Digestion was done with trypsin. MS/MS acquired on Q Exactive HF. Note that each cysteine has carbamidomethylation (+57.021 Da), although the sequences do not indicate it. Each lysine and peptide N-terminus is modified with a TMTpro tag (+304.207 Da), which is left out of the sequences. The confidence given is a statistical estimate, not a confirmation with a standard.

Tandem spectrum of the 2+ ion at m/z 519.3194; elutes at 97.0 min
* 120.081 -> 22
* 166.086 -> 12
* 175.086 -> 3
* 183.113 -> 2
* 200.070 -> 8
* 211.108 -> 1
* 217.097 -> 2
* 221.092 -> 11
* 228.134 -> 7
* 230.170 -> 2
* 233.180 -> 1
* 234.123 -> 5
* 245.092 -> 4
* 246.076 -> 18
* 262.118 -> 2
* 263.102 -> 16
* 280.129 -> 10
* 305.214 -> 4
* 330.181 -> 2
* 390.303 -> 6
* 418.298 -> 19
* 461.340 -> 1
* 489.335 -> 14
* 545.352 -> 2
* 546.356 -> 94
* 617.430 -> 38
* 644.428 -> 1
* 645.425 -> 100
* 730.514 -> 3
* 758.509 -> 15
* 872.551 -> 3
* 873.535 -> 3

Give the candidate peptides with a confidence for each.
  LAGVINF 99%

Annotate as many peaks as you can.
mz,ion
120.081,imm F
166.086,y1
228.134,int. IN
262.118,y2-18
263.102,y2-17
280.129,y2
305.214,intact tag
390.303,a1
418.298,b1
461.340,a2
489.335,b2
546.356,b3
617.430,a4
645.425,b4
730.514,a5
758.509,b5
872.551,b6

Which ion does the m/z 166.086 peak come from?
The peak at m/z 166.086 is y1: the last residue (F), charge 1+.

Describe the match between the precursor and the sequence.
+0.1 ppm, based on a calculated m/z of 519.3194.

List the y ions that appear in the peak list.
y1 and y2.